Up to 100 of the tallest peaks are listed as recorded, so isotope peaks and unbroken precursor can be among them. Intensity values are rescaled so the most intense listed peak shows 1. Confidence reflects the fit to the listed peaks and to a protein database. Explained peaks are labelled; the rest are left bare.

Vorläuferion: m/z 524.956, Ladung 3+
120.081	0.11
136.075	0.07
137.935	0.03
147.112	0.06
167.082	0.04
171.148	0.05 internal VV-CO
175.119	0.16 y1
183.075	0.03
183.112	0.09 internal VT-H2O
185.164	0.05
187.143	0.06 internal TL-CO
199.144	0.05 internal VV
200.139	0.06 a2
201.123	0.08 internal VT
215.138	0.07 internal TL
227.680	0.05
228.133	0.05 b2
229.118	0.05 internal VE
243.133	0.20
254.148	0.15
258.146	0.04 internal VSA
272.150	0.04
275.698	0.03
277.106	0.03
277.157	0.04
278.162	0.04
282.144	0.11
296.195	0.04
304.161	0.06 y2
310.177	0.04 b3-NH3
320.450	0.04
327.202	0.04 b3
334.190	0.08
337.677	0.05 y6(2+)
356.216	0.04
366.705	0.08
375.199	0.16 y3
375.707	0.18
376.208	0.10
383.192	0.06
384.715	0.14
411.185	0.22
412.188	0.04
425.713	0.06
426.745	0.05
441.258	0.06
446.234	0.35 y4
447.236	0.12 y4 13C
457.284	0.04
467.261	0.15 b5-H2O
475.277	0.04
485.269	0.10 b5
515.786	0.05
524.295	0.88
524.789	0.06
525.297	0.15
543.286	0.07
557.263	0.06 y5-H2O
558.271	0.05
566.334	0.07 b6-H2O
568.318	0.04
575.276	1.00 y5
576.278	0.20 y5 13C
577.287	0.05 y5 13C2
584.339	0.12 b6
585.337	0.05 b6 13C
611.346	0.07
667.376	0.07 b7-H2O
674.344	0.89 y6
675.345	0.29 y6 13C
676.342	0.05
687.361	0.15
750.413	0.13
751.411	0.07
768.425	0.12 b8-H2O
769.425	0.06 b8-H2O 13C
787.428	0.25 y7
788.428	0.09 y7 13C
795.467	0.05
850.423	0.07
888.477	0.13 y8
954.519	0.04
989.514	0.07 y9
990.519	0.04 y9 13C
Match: QVVSAVTTLVEAAER
Assignment confidence: almost certain, 99%
Next best: none close
Modified residues: none
Elemental formula: C67H117N19O24
Intensity explained: 56%
Cleavages seen: 12 of 14
Residues the ladder does not order: Q1-V2, S4-A5

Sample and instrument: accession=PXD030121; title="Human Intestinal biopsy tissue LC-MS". Taxonomy: Homo sapiens. Conditions of this sample: material: colon biopsy tissue; clinical group: severe ulcerative colitis; treatment: none (no infliximab history). Protease: trypsin. Acquisition: HCD on Orbitrap Exploris 480.